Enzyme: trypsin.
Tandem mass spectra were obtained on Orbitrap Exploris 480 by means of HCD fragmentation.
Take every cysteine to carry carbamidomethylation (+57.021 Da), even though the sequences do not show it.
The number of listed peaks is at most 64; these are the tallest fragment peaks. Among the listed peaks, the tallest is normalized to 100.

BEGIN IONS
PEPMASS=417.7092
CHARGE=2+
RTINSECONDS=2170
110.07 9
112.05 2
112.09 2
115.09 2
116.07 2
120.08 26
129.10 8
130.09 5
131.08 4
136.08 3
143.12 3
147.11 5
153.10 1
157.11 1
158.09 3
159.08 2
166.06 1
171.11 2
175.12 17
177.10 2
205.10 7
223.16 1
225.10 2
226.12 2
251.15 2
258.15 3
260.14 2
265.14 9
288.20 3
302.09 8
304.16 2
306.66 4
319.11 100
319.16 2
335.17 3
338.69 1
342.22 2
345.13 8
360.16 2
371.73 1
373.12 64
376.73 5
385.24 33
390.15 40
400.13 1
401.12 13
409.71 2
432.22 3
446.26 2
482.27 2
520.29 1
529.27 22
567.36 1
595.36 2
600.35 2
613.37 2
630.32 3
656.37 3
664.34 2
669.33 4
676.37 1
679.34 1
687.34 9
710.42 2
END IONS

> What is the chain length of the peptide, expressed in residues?
7 residues.

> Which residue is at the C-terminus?
R (arginine).

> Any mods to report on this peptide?
No, there is none to report.

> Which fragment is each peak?
  112.09 imm. R-17
  120.08 imm. F
  157.11 y1-18
  158.09 y1-17
  175.12 y1
  177.10 a2
  205.10 b2
  265.14 y4^2+
  304.16 y2
  306.66 y5-18^2+
  335.17 y6-18^2+
  432.22 y3
  529.27 y4
  630.32 y5
  669.33 y6-18
  687.34 y6

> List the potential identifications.
1. FGTPQER 0.99

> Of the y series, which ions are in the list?
y1, y2, y3, y4, y5 and y6.